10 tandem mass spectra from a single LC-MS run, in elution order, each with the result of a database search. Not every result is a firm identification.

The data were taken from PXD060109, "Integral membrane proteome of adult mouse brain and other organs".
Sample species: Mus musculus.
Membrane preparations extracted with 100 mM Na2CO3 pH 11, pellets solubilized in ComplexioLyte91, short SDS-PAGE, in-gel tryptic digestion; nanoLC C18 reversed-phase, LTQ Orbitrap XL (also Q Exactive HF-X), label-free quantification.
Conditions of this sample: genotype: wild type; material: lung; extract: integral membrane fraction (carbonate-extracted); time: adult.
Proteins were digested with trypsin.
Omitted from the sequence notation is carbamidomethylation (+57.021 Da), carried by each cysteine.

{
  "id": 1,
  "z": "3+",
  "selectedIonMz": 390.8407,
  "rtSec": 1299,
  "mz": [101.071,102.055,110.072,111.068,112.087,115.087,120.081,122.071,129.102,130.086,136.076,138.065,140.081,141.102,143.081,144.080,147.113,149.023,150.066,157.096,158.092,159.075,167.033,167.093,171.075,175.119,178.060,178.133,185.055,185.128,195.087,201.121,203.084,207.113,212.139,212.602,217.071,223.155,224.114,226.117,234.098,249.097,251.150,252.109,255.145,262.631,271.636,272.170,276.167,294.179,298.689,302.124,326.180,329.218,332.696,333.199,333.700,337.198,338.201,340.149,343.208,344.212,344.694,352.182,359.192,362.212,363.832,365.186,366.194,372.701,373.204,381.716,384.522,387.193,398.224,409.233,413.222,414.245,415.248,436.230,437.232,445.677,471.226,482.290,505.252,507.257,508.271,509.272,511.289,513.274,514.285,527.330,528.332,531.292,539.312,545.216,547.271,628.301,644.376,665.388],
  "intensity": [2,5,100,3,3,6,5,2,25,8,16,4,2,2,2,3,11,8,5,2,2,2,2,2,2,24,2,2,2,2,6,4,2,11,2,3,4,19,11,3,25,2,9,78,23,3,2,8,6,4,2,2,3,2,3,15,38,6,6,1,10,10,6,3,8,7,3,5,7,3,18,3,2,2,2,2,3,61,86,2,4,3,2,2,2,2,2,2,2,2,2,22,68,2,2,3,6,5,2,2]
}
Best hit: no peptide assigned
Measured neutral mass: 1169.500 Da

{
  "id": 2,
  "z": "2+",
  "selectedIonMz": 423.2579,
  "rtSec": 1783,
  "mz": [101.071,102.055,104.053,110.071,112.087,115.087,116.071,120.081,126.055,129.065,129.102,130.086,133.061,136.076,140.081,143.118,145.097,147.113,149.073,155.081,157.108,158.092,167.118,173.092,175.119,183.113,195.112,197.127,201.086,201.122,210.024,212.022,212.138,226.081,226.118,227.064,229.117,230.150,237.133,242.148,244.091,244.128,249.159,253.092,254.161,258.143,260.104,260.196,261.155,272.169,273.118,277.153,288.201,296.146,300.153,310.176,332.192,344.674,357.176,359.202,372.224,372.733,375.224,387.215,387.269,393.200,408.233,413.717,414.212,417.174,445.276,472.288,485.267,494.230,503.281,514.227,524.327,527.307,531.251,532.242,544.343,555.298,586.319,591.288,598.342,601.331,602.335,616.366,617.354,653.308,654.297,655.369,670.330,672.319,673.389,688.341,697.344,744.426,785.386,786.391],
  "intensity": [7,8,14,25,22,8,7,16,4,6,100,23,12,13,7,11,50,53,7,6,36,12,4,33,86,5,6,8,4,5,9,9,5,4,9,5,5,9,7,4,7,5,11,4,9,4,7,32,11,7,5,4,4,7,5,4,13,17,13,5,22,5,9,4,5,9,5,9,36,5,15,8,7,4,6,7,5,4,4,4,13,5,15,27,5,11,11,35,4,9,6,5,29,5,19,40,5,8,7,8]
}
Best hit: TKLQDIK
How sure: good, 95%
Backbone bonds with an ion: 6 of 6 | Measured neutral mass: 844.501 Da
Ions assigned:
101.071,immonium Q
129.102,y_1-H2O
130.086,y_1-NH3
147.113,y_1
212.138,b_2-H2O
230.150,b_2
260.196,y_2
372.733,y_6++
375.224,y_3
485.267,y_4-H2O
503.281,y_4
586.319,b_5
616.366,y_5
Likely also present: TAEVLANK/2 at m/z 423.24, with b_2 173.092, y_2 261.155, y_3 332.192, y_4 445.276, y_5 544.343, y_6 673.389, y_7 744.426

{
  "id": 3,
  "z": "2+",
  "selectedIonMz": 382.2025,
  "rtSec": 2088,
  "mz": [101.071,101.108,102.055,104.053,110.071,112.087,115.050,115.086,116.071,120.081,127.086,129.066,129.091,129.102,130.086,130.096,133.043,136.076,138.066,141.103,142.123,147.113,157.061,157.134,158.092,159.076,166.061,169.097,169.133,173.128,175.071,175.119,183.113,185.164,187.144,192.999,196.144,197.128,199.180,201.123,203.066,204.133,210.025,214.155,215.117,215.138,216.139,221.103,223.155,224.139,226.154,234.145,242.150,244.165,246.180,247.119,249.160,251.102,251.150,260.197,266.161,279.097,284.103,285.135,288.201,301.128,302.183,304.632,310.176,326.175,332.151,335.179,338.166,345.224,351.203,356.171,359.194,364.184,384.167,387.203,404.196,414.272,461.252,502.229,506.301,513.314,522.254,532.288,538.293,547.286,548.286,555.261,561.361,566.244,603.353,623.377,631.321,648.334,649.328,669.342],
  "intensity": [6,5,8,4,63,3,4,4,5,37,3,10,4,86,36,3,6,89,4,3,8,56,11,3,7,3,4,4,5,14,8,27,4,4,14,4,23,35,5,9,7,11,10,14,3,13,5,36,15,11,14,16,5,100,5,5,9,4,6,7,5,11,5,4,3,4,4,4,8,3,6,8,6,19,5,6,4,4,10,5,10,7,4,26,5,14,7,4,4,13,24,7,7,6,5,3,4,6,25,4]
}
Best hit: none found
Measured neutral mass: 762.390 Da

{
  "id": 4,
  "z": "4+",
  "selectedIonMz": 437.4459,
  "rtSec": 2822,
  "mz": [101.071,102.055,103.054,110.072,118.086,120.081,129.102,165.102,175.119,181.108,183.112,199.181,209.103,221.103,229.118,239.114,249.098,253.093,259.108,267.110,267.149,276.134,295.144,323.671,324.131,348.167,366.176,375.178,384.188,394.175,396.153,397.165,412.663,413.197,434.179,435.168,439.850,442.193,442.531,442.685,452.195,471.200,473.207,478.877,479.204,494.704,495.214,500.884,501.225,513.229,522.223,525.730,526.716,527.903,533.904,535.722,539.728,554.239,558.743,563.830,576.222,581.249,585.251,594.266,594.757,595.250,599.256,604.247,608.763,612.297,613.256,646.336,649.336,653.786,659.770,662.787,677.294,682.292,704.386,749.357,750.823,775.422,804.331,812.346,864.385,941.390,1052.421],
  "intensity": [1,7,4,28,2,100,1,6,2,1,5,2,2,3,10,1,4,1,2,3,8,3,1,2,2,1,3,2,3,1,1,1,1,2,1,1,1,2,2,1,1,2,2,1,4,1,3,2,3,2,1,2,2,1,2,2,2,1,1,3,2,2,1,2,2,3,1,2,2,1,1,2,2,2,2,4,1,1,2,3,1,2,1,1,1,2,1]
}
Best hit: unassigned
Measured neutral mass: 1745.754 Da

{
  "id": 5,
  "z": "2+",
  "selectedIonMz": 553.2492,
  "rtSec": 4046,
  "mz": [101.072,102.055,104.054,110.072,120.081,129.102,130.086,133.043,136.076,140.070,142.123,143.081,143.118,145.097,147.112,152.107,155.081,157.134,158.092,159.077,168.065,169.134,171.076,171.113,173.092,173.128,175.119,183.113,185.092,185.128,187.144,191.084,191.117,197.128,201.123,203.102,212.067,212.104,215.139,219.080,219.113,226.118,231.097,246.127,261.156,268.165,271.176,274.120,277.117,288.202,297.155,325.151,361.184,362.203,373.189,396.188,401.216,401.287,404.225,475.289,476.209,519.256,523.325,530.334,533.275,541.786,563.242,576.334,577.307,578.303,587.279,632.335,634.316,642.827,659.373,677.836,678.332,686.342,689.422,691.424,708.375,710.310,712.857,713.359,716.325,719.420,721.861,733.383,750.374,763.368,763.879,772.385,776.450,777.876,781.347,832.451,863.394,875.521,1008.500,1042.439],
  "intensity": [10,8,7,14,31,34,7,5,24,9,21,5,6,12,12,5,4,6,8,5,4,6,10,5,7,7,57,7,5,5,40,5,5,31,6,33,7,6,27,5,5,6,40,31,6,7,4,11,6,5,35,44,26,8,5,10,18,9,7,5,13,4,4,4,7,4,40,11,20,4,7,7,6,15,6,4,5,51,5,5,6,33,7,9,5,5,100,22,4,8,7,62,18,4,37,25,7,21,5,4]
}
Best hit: unassigned
Measured neutral mass: 1104.484 Da
Some peaks fit a peptide that may have been co-isolated: TEVSLTLTNK/2 at m/z 553.31, with y_1 147.112, b_2 231.097, y_2 261.156, y_3 362.203, y_4 475.289, y_5 576.334, y_6 689.422, y_7 776.450, y_8 875.521

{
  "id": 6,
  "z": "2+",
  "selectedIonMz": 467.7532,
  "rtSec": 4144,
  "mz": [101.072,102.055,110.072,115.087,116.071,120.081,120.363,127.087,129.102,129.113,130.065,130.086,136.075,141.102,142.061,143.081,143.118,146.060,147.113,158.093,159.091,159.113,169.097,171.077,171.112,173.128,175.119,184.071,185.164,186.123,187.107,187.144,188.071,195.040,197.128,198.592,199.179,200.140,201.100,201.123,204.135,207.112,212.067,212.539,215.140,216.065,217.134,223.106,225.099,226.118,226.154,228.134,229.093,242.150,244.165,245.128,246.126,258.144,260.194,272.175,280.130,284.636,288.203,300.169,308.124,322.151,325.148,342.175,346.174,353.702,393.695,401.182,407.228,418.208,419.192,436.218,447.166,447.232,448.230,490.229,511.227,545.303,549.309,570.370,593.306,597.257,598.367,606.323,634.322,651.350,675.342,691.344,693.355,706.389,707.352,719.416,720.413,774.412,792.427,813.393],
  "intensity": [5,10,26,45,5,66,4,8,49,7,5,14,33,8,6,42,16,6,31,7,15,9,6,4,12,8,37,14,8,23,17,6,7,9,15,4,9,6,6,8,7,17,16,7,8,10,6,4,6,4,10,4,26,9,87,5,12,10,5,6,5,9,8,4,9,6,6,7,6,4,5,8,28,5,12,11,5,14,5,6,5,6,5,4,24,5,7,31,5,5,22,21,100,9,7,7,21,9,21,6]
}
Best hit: GLNTFTGPK
How sure: tentative, 50%
Measured neutral mass: 933.492 Da
Ions assigned:
120.081,immonium F
129.102,y_1-H2O
130.086,y_1-NH3
143.118,a_2
147.113,y_1
171.112,b_2
226.154,y_2-H2O
244.165,y_2
549.309,y_5
606.323,a_6
634.322,b_6
691.344,b_7
Likely also present: NNIWYPK/2 at m/z 467.74, with b_2 229.093, b_3 342.175, y_3 407.228, y_4 593.306, y_5 706.389

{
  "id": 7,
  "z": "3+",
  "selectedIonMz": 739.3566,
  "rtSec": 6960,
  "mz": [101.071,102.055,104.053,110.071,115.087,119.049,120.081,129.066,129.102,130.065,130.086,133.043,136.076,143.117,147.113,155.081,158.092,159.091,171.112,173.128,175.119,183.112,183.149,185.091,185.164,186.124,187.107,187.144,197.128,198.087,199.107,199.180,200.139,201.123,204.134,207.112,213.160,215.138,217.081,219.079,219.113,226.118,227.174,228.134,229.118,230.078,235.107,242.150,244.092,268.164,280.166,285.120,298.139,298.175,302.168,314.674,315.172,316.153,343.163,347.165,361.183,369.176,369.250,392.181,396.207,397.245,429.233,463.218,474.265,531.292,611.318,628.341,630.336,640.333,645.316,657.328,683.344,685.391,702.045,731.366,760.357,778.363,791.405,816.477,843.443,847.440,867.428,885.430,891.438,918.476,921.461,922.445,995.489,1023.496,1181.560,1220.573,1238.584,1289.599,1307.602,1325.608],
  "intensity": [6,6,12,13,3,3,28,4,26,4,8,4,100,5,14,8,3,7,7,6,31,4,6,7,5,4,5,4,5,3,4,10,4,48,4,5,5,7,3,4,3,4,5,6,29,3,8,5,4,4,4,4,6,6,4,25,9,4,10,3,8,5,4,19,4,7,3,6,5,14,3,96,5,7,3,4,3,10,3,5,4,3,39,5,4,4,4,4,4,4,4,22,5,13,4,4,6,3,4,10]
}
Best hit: no reliable match
Measured neutral mass: 2215.048 Da

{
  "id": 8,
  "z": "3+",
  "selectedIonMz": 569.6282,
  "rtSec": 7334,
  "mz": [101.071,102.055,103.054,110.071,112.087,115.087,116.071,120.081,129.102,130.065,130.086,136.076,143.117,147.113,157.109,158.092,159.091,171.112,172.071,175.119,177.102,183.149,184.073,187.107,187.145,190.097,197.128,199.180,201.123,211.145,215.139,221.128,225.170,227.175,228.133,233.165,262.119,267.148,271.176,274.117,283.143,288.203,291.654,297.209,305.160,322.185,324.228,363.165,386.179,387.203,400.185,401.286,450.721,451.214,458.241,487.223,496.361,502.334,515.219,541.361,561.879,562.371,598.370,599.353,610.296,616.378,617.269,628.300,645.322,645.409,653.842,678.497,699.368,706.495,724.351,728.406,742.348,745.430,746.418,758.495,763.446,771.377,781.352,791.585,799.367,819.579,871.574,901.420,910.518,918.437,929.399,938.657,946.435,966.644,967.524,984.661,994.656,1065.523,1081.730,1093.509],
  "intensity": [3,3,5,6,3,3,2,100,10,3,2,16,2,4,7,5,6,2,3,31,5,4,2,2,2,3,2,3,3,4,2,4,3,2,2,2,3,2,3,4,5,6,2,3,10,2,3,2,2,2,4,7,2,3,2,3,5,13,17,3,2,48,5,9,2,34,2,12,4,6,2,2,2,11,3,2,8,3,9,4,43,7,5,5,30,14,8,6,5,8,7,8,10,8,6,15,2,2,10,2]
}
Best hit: none found
Measured neutral mass: 1705.863 Da

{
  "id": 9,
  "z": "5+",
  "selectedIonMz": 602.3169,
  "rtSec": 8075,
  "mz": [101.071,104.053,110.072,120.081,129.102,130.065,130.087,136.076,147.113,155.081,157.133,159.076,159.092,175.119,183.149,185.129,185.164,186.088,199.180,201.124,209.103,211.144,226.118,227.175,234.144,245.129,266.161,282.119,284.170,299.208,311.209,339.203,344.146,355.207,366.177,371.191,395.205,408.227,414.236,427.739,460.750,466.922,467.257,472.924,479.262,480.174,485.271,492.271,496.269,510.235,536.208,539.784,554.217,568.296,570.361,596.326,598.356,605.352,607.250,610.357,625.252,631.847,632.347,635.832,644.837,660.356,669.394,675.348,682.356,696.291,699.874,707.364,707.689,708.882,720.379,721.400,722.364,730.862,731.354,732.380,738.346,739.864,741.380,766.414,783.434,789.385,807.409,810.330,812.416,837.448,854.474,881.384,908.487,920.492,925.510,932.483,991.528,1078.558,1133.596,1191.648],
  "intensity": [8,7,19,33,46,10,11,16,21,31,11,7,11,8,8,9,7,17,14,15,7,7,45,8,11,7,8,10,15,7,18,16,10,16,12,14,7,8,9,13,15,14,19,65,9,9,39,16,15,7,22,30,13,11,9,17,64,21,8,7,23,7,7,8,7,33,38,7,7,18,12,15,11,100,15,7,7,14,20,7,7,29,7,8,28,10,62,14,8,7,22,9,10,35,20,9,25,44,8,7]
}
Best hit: unidentified
Measured neutral mass: 3006.548 Da

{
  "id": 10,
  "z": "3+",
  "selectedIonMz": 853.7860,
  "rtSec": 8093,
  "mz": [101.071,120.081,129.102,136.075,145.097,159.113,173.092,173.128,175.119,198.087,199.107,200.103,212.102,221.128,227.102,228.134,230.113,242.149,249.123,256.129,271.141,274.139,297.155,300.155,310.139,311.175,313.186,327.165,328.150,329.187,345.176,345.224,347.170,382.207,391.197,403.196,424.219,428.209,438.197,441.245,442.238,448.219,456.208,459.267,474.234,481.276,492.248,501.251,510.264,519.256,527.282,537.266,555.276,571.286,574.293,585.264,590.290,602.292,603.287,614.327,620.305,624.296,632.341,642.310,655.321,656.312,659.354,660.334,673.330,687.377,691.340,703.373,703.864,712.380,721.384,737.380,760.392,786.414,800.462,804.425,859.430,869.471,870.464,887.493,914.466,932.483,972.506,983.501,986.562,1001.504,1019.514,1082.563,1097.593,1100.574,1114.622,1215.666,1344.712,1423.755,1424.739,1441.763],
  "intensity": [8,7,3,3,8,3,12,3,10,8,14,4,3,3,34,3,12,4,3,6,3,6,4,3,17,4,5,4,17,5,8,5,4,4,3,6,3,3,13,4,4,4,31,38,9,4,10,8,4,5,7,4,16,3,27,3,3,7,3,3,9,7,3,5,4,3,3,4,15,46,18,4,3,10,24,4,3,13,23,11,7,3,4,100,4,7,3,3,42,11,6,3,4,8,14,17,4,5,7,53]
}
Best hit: unidentified
Measured neutral mass: 2558.336 Da